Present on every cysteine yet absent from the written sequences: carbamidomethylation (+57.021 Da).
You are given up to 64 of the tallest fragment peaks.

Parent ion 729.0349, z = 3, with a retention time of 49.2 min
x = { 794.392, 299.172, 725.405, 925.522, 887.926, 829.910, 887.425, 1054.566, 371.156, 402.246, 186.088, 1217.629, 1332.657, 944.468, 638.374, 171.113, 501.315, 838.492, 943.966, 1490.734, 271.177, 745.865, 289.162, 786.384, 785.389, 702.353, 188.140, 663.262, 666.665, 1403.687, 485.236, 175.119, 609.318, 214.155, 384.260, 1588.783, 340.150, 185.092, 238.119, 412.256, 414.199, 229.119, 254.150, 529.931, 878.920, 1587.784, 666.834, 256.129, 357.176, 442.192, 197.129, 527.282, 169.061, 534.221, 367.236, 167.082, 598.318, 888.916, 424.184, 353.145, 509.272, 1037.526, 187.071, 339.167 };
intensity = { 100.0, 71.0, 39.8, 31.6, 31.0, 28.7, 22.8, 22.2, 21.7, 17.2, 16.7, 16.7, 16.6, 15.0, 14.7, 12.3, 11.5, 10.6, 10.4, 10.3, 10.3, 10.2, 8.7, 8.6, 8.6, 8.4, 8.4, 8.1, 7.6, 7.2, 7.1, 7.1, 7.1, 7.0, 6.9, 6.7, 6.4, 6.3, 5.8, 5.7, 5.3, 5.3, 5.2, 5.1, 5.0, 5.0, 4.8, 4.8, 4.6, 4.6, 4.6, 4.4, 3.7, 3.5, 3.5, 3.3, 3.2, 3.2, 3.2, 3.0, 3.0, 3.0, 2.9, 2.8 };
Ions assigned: y1 +R = 175.119, y2 +N = 289.162, y3 +L = 402.246, y4 +V = 501.315, y5 +H = 638.374, y6 +S = 725.405, y7 +I = 838.492, y8 +S = 925.522, y9 +E = 1054.566, y10 +Y = 1217.629, y10++ = 609.318, y11 +D = 1332.657, y11++ = 666.834, y12 +A = 1403.687, y12++ = 702.353, y13 +S = 1490.734, y13++ = 745.865, y14 +P = 1587.784, y14++ = 794.392, y15++ +A = 829.910, y16++ +D = 887.425, y17++ +I = 943.966, b2 +LG = 171.113, b3 +Q = 299.172, b4 +I = 412.256, b5 +D = 527.282, b6 +A = 598.318, y14-H2O++ = 785.389, y16-NH3++ = 878.920, b5-H2O = 509.272, a3 = 271.177, a4 = 384.260, internal-PS-H2O = 167.082, internal-PS = 185.092, internal-GQ = 186.088, internal-DA = 187.071, internal-ID = 229.119, internal-APS-H2O = 238.119, internal-APS = 256.129, internal-QID = 357.176, internal-DAPS = 371.156, internal-GQID = 414.199, internal-PSADY = 534.221, internal-PSADYE = 663.262, y16++ iso1 = 887.926, y17++ iso1 = 944.468, y14 iso1 = 1588.783
Possible peptides:
1. LGQIDAPSADYESISHVLNR, probability 0.99
Mods: none
Chemical formula: C94H149N27O33
Backbone bonds with an ion: 18 of 19
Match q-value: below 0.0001
Protein: Ferritin (ftnA, A0A6L9JW57)
Neutral mass: 2184.083 Da

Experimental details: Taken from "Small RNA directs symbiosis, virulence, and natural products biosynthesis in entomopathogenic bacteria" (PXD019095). The biological source of the sample is Photorhabdus laumondii. Cleavage enzyme: trypsin. MS instrument: Q Exactive.